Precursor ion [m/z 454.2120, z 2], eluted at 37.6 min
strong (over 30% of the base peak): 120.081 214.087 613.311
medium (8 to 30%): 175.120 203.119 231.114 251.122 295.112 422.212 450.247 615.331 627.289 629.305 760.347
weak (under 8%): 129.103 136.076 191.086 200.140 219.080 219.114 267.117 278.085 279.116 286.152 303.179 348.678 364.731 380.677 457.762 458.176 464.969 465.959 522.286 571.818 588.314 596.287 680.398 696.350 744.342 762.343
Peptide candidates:
* FM[Oxidation]YFQR, 99%
PTMs: oxidation on M2
Elemental formula: C43H58N10O10S
Precursor neutral mass: 906.409 Da
Residues the ladder does not order: none
Labelled peaks: 175.120 y1; 303.179 y2; 450.247 y3; 613.311 y4; 760.347 y5; 380.677 y5(2+); 295.112 b2; 458.176 b3; 286.152 y2-17; 596.287 y4-17; 696.350 y5-64; 348.678 y5-64(2+); 231.114 b2-64; 267.117 a2; 422.212 precursor-64(2+); 120.081 immonium F; 136.076 immonium Y

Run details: Species sampled: Homo sapiens. Dissociation method: HCD.